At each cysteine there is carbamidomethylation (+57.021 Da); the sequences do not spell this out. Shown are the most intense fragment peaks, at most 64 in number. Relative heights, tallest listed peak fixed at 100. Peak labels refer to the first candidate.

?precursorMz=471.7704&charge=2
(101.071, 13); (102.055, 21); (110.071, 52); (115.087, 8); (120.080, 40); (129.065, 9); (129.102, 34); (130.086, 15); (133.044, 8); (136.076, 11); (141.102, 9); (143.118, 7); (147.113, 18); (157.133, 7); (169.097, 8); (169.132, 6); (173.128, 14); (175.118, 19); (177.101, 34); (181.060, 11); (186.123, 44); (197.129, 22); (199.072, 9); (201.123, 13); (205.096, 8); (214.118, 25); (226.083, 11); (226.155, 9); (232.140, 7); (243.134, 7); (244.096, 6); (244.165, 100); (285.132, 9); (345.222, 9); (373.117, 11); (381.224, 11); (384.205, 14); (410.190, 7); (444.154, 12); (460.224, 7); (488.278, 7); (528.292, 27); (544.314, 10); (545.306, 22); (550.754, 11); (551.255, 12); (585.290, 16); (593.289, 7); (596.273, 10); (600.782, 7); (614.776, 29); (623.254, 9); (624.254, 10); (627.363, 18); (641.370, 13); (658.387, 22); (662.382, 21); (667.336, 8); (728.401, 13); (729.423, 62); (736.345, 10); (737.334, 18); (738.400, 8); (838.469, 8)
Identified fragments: 175.118 is y1 +R, 488.278 is y4 +EAI, 545.306 is y5 +G, 658.387 is y6 +L, 729.423 is y7 +A, 214.118 is b2 +NV, 186.123 is a2, 102.055 is Imm-E
Candidate: NVALGEAIR
Estimated probability: 0.99
Modified residues: none | Calculated monoisotopic mass: 941.5294 Da | Backbone bonds with an ion: 5 of 8 | Precursor neutral mass: 941.526 Da | Stretches of unproven order: N1-V2, E6-I8

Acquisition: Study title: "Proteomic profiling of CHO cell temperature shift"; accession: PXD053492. Species of origin: Cricetulus griseus. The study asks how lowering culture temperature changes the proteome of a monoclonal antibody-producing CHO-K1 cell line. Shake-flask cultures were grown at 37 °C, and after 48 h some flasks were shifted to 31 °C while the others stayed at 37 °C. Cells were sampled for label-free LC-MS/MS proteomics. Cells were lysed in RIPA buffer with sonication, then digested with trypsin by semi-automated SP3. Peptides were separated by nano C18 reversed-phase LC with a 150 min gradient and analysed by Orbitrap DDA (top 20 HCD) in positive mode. Sample conditions: strain: CHO-K1 (monoclonal antibody producing); material: cells; medium: SFM-II; treatment: 37 °C (no shift). The enzyme used for digestion was trypsin. Peptides were fragmented with HCD and the spectra were recorded on Orbitrap Eclipse.